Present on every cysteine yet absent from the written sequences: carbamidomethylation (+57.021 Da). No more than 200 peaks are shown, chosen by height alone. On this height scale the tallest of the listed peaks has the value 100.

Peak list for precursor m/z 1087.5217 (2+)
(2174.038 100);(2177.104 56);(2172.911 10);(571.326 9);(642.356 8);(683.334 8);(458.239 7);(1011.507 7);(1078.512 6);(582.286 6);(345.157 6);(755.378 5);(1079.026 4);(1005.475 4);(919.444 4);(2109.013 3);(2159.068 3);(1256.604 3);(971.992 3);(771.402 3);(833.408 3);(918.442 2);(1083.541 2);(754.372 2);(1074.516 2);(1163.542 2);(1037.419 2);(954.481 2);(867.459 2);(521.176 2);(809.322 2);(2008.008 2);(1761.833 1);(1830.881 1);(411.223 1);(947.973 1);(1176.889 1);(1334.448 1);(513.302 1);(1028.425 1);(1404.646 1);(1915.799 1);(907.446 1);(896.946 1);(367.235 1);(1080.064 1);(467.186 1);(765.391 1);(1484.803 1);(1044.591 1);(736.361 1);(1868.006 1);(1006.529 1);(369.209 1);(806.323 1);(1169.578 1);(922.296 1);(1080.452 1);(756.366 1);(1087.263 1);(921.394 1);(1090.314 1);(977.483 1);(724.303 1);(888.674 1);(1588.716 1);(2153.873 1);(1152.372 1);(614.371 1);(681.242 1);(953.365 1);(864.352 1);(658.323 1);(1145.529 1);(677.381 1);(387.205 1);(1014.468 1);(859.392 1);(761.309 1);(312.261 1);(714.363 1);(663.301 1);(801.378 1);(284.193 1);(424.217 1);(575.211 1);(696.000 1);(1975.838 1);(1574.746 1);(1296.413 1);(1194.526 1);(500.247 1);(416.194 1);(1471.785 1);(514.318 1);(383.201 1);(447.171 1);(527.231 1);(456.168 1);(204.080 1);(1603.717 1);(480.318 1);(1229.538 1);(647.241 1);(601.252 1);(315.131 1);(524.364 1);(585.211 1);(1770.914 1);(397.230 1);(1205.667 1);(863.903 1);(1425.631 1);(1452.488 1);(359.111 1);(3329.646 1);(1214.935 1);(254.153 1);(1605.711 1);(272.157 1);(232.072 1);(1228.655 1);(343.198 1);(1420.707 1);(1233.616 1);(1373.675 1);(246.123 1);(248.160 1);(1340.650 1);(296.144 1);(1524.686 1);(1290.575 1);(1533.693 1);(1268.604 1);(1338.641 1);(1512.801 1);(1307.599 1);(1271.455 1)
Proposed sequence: ACLLIAEM[Oxidation]SSAGSLATGNYTK [99%]
Modified residues: oxidation on M8
Elemental formula: C91H152N24O33S2
Theoretical neutral mass: 2173.0395 Da
Error: -4.9 ppm
Backbone bonds with an ion: 16 of 20
Protein's organism: Mus musculus
Neutral mass: 2173.029 Da
Residues whose order the peaks leave open: A1-C2, S10-A11, G17-N18, T20-K21
Annotation: 204.080 a2, 232.072 b2, 248.160 y2, 343.198 LATG internal, 345.157 b3, 387.205 CLL internal, 411.223 y3, 458.239 b4, 571.326 b5, 582.286 y5, 614.371 a6, 642.356 b6, 683.334 y6, 736.361 y7-H2O, 754.372 y7, 771.402 b7, 867.459 y8, 918.442 b8, 954.481 y9, 971.992 y19 2+, 977.483 a9, 1005.475 b9, 1011.507 y10, 1078.512 parent-H2O 2+, 1145.529 b11-H2O, 1163.542 b11, 1169.578 y12, 1256.604 y13, 1307.599 b13, 1574.746 b16-H2O, 1603.717 y16, 2174.038 parent

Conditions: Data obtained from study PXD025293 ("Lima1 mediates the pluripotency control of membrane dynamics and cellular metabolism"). This sample is of Mus musculus origin. Conditions of this sample: treatment: proximity-dependent biotinylation of Lima1 interactors; extract: anti-biotin antibody enrichment of biotinylated peptides. Enzyme used for proteolysis: trypsin. The mass spectrometer was timsTOF Pro. Fragments with a clear isotope pattern were recalculated as singly charged ions.